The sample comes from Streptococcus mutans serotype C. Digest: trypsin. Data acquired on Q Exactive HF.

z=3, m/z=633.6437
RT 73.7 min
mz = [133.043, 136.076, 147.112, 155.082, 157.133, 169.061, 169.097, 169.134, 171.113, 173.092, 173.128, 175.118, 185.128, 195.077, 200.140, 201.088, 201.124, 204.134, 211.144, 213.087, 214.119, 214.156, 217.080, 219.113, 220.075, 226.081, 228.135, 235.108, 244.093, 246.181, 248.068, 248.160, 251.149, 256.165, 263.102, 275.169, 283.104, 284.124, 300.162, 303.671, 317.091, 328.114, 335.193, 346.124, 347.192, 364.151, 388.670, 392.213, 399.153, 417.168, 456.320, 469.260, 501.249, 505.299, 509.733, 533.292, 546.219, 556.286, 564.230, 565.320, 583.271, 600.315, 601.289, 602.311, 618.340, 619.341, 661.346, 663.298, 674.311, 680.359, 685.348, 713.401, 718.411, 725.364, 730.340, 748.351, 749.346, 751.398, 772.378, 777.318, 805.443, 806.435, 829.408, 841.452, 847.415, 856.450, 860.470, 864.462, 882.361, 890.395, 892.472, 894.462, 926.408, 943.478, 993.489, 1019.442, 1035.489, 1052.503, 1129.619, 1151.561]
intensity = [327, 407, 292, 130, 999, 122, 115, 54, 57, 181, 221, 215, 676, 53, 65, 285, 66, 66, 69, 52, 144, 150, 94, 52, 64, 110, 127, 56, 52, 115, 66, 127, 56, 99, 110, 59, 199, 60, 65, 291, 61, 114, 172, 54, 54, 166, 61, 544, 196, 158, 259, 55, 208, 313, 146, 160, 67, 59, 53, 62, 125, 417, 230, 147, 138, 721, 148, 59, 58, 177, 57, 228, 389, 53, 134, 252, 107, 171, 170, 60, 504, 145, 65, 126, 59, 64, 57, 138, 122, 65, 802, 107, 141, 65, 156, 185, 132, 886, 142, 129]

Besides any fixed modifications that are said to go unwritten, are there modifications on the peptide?
Yes, carbamidomethylation on C9.

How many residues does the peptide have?
It contains 18 residues.

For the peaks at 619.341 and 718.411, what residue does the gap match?
They sit 99.070 apart, and that matches valine (V) (residue mass 99.068).

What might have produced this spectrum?
ALAETDFVC[Carbamidomethyl]SSVNIGSTK (confident, 99%)

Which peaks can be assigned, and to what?
157.133 -> a2 | 1052.503 -> y10 | 892.472 -> y9 | 619.341 -> y6 | 185.128 -> b2 | 392.213 -> y4 | 805.443 -> y8 | 718.411 -> y7 | 133.043 -> imm(C(cam)) | 505.299 -> y5 | 147.112 -> y1 | 201.088 -> internal-AE | 748.351 -> b7 | 601.289 -> b6 | 173.092 -> internal-AE-CO | 335.193 -> y3 | 364.151 -> internal-TDF | 602.311 -> y6-NH3 | 214.119 -> internal-VN | 730.340 -> b7-H2O | 1035.489 -> y10-NH3 | 1151.561 -> y11 | 228.135 -> internal-NI | 248.160 -> y2 | 583.271 -> b6-H2O | 328.114 -> internal-ETD-H2O | 263.102 -> internal-DF | 749.346 -> y14-NH3^2 | 256.165 -> b3 | 217.080 -> internal-TD | 248.068 -> internal-C[Carbamidomethyl]S | 829.408 -> b8-H2O | 200.140 -> internal-NI-CO | 220.075 -> internal-C[Carbamidomethyl]S-CO | 847.415 -> b8 | 171.113 -> internal-IG | 235.108 -> internal-DF-CO | 346.124 -> internal-ETD

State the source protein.
UPF0210 protein SMU_73 (SMU_73, Q8DWH7), residues 136 to 153.